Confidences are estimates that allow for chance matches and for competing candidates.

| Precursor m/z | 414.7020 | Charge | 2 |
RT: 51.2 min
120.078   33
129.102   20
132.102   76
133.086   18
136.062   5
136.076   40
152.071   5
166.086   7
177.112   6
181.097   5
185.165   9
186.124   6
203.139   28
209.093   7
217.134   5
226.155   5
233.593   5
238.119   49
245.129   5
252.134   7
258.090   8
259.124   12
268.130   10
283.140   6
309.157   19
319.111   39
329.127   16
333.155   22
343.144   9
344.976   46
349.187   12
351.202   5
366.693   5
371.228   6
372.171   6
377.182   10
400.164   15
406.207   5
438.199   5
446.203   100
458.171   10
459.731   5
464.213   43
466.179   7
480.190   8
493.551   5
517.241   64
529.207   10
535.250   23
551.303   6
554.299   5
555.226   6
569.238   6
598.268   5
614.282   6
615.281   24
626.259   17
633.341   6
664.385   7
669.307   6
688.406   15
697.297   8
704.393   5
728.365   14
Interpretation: APECGAPAL
Probability correct: 95%
Molecular formula: C35H57N9O12S
Monoisotopic mass: 827.3847 Da
Mass error: +5.7 ppm
Intensity explained: 16%
Bonds covered: 4 of 8
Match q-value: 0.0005
Source protein: Putative uncharacterized protein encoded by LINC00472 (LINC00472, Q9H8W2)
Order taken from the database: A1-G5
Ion assignments: 132.102 is y1, 203.139 is y2, 371.228 is y4, 458.171 is b5, 529.207 is b6, 626.259 is b7, 697.297 is b8, 598.268 is a7, 669.307 is a8

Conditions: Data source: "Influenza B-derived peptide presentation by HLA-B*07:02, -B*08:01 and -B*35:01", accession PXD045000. Species of origin: Homo sapiens. Cryomilled cell lysis, HLA-I immunoaffinity purification with W6/32, acid elution, RP-HPLC fractionation pooled into 9 pools, iRT peptides spiked; DDA LC-MS/MS on Q Exactive Plus. Sample details: strain: C1R.B*35:01; material: B-lymphoblastoid cells; genotype: transfected with HLA-B*35:01; treatment: uninfected; extract: HLA class I peptides immunopurified with W6/32 antibody; fraction: pool 4. There was no protease digestion in this experiment.